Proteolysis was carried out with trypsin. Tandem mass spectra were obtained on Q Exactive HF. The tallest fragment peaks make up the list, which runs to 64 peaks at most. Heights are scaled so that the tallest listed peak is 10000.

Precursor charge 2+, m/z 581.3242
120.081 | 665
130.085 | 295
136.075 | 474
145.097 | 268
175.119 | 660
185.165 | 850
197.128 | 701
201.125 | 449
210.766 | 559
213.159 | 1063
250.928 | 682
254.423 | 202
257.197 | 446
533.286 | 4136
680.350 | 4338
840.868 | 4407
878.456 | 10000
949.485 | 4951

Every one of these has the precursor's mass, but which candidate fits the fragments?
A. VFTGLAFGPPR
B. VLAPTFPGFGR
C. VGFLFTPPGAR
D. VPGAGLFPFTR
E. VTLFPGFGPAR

Chosen: B (VLAPTFPGFGR). Matched b and y ion counts: 1 for A, 6 for B, 1 for C, 2 for D and 2 for E.

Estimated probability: 99%
What each peak is: imm(F) 120.081, y1 175.119, a2 185.165, b2 213.159, y5 533.286, y6 680.350, y8 878.456, y9 949.485